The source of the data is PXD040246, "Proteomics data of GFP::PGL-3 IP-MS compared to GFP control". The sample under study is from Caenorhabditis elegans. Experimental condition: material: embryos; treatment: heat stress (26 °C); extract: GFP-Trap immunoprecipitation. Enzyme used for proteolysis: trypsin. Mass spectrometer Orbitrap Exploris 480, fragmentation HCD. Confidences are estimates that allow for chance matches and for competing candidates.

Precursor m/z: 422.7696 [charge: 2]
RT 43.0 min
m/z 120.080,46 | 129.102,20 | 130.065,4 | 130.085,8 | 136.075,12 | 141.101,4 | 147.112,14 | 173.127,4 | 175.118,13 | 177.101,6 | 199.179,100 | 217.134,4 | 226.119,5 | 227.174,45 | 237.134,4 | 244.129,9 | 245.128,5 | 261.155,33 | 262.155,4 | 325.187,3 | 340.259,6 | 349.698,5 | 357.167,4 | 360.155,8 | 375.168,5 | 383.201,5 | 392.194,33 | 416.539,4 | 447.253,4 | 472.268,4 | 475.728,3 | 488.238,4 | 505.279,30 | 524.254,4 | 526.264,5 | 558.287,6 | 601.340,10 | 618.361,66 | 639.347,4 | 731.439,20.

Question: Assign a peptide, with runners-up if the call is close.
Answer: LLLLMNK (0.99)

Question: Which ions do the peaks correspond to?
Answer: 129.102 y1-H2O, 130.085 y1-NH3, 147.112 y1, 199.179 a2, 217.134 internal LM-CO, 227.174 b2, 244.129 y2-NH3, 245.128 internal LM, 261.155 y2, 340.259 b3, 375.168 y3-NH3, 392.194 y3, 505.279 y4, 601.340 y5-NH3, 618.361 y5, 731.439 y6

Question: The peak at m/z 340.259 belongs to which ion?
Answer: The ion b3 accounts for m/z 340.259: the first 3 residues (LLL), charge 1+.

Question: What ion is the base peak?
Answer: m/z 199.179 corresponds to a2, i.e. the first 2 residues (LL), charge 1+, minus CO.